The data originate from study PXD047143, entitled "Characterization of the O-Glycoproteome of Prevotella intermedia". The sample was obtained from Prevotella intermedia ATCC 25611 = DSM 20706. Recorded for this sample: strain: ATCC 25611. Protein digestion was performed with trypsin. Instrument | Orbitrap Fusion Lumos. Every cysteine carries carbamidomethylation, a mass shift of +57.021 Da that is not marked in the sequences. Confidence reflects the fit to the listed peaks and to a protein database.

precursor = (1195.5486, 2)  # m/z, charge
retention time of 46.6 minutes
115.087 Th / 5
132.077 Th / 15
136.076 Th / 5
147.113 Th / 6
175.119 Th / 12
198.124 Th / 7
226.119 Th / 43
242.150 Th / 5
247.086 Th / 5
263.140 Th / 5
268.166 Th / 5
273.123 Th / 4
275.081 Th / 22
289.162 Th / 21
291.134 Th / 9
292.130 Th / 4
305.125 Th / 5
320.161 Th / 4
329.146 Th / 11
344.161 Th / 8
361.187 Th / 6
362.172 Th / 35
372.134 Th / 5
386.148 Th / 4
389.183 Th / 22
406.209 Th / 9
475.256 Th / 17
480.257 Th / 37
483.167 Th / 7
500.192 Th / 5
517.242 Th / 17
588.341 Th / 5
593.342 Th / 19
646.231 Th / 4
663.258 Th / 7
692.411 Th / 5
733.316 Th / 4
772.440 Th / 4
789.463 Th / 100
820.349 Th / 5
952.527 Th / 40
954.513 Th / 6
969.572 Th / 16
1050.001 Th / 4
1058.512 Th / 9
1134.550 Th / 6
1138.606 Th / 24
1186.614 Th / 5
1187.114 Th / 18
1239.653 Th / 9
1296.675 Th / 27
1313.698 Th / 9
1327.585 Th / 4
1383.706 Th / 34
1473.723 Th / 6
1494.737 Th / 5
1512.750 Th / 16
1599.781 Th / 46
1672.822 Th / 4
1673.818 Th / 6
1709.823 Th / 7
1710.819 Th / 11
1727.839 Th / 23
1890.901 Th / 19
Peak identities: y1 +R = 175.12, y4 +GTF = 480.26, y5 +I = 593.34, y6 +V = 692.41, y7 +P = 789.46, y8 +Y = 952.53, y9 +W = 1138.61, y10 +T = 1239.65, y11 +G = 1296.68, y12 +S = 1383.71, y13 +E = 1512.75, y14 +S = 1599.78, y15 +Q = 1727.84, y16 +Y = 1890.90, y18++ +PQ = 1058.51, b2 +NC = 275.08, b3 +P = 372.13, b4 +Q = 500.19, b5 +Y = 663.26, y3-NH3 = 406.21, y7-NH3 = 772.44, y13-H2O = 1494.74, y15-H2O = 1709.82, y15-NH3 = 1710.82, y18-NH3++ = 1050.00, b4-NH3 = 483.17, b5-NH3 = 646.23, a2 = 247.09, int. PQ-CO = 198.12, int. PQ = 226.12, int. QY = 292.13, int. CPQ = 386.15, int. PQY = 389.18, int. PQYQ = 517.24, int. PQYQSE = 733.32, immonium Y = 136.08
Best candidate: NCPQYQSESGTWYPVIGTFR
Assignment confidence: 0.99
Calculated mass: 2389.0797 Da | Error: +1.2 ppm | Share of listed intensity explained: 71% | Backbone bonds with an ion: 16 of 19 | Order not shown by the fragments: N1-C2, G17-F19